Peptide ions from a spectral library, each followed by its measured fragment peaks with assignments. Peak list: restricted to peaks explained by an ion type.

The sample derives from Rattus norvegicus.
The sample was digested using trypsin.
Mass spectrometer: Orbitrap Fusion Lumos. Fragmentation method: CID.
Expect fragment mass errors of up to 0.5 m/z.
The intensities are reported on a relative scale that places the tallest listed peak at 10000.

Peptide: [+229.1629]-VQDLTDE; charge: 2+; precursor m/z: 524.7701
-----
245.12 ... 883 <y2-18>
263.13 ... 3389 <y2>
364.10 ... 2244 <y3>
457.25 ... 609 <b2>
458.27 ... 226 <b2 isotope>
515.77 ... 10000 <parent-18(2+)>
572.22 ... 274 <b3>
592.22 ... 332 <y5>
685.42 ... 4397 <b4>
686.34 ... 262 <b4 isotope>
720.29 ... 201 <y6>
768.52 ... 461 <b5-18>
786.48 ... 7900 <b5>
901.47 ... 5410 <b6>
902.33 ... 182 <b6 isotope>
-----
Certainty: 99%

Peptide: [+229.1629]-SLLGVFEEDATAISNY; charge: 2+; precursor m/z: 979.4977
-----
383.16 ... 5164 <y3>
496.13 ... 1882 <y4>
567.32 ... 1986 <y5>
668.35 ... 2432 <y6>
699.49 ... 10000 <b5>
700.36 ... 3723 <b5 isotope>
846.57 ... 4717 <b6>
957.72 ... 7089 <b7-18>
958.88 ... 2360 <b7-18 isotope>
965.57 ... 2329 <y9-18>
966.38 ... 2957 <y9-17>
1104.57 ... 2332 <b8>
1219.72 ... 2430 <b9>
1259.60 ... 3459 <y11>
1290.67 ... 3004 <b10>
1391.74 ... 4297 <b11>
1415.61 ... 2066 <y13>
1462.89 ... 5413 <b12>
1575.88 ... 9146 <b13>
-----
Certainty: 99%

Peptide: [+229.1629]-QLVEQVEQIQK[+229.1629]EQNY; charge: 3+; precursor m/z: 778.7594
-----
296.20 ... 818 <y2>
406.21 ... 525 <y3-18>
407.17 ... 605 <y3-17>
424.22 ... 507 <y3>
463.85 ... 1621 <b6(2+)>
528.42 ... 2258 <b7(2+)>
553.24 ... 1700 <y4>
570.34 ... 984 <b3>
592.46 ... 1859 <b8(2+)>
649.03 ... 7950 <b9(2+)>
699.39 ... 472 <b4>
712.77 ... 3344 <b10(2+)>
827.47 ... 984 <b5>
891.51 ... 9388 <b11(2+)>
910.48 ... 1835 <y5>
911.42 ... 972 <y5 isotope>
926.57 ... 1708 <b6>
927.55 ... 704 <b6 isotope>
956.28 ... 10000 <b12(2+)>
1020.07 ... 5446 <b13(2+)>
1038.57 ... 2227 <y6>
1039.53 ... 1162 <y6 isotope>
1055.61 ... 902 <b7>
1151.68 ... 700 <y7>
1183.64 ... 1307 <b8>
1296.79 ... 555 <b9>
-----
Certainty: 99%

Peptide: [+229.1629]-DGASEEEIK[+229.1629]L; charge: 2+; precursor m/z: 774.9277
-----
345.18 ... 1755 <b1>
402.21 ... 678 <b2>
473.29 ... 1183 <b3>
489.36 ... 3135 <y2>
560.21 ... 993 <b4>
602.38 ... 2825 <y3>
661.33 ... 540 <a5>
689.25 ... 1603 <b5>
709.40 ... 10000 <b9(2+)>
731.46 ... 2025 <y4>
765.88 ... 6211 <parent-18(2+)>
818.43 ... 1716 <b6>
860.53 ... 1581 <y5>
947.43 ... 3438 <b7>
989.58 ... 1315 <y6>
1060.53 ... 2103 <b8>
1076.61 ... 1736 <y7>
1077.54 ... 624 <y7 isotope>
1147.63 ... 647 <y8>
1204.64 ... 3320 <y9>
-----
Certainty: 99%

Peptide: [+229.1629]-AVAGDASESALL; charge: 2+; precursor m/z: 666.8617
-----
245.20 ... 1767 <y2>
500.26 ... 2019 <a4>
657.84 ... 10000 <parent-18(2+)>
930.43 ... 1609 <b8>
1088.54 ... 8649 <b10>
-----
Certainty: 99%